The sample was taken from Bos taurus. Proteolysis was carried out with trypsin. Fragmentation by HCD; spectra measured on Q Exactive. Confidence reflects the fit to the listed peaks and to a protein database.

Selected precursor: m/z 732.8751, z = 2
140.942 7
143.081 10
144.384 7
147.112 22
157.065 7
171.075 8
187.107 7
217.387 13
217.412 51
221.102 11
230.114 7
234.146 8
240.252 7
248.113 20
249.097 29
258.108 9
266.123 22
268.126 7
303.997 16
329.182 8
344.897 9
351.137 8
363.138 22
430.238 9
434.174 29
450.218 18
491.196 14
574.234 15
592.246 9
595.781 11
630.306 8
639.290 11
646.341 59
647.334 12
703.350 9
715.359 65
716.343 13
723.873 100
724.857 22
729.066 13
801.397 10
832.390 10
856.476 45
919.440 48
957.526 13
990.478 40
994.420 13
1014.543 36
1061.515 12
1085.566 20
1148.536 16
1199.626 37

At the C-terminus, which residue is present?
It is lysine (K).

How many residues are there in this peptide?
14 residues long.

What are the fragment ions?
y1 +K = 147.112 | y4 +SSE = 450.218 | y6 +PV = 646.341 | y8 +PL = 856.476 | y9 +T = 957.526 | y10 +G = 1014.543 | y11 +A = 1085.566 | y12 +N = 1199.626 | b2 +QH = 266.123 | b2-H2O = 248.113 | b2-NH3 = 249.097 | b3-NH3 = 363.138 | b4-NH3 = 434.174 | b5-NH3 = 491.196 | b6-NH3 = 592.246 | b8-H2O = 801.397 | precursor-H2O^2 = 723.873 | internal VS = 187.107 | internal AGT = 230.114

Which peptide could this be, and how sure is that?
{"QHNAGTPLPVSSEK": "99%"}

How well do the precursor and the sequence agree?
The error is -0.8 ppm relative to the theoretical m/z of 732.8757.

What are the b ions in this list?
b2.

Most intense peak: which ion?
Ion: precursor-H2O^2. m/z: 723.873. Corresponds to the whole peptide after loss of water.